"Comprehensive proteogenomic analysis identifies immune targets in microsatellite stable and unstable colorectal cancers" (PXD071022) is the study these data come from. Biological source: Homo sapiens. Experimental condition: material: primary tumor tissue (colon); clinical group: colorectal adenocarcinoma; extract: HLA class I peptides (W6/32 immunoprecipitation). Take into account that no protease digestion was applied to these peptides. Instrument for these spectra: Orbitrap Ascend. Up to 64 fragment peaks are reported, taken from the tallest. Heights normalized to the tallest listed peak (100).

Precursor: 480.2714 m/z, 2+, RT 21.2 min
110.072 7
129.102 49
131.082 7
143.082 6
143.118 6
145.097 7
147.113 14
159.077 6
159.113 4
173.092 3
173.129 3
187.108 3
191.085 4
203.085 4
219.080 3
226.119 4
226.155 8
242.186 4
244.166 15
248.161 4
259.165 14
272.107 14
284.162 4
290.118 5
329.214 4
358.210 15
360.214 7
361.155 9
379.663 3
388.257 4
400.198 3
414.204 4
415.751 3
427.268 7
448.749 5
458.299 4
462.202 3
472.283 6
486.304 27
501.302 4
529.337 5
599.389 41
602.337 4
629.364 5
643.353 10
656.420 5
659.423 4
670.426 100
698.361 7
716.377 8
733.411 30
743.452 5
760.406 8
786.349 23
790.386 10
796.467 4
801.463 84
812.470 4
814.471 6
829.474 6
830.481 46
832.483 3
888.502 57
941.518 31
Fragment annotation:
  129.102 y1-H2O
  131.082 a2
  147.113 y1
  159.077 b2
  191.085 SM-CO internal
  203.085 MA internal
  219.080 SM internal
  226.155 y2-H2O
  242.186 IK internal
  244.166 y2
  272.107 b3-H2O
  290.118 b3
  358.210 y3
  361.155 b4
  427.268 AIKN internal
  486.304 y4
  599.389 y5
  602.337 b6
  670.426 y6
  698.361 b7-H2O
  716.377 b7
  801.463 y7
  888.502 y8
Best match: ASMAIKNPK - 99%
Elemental formula: C41H74N12O12S
Explained intensity: 60%
Cleavages seen: 8 of 8
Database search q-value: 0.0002
Source protein: Hypoxia up-regulated protein 1 (HYOU1, Q9Y4L1)
Observed mass: 958.528 Da
Order not fixed by the main ion series: none
Likely interfering peptide: KVSTSPLTK [z=2] - y2 248.161, y4 458.299, y7 733.411, b8 814.471, y8 832.483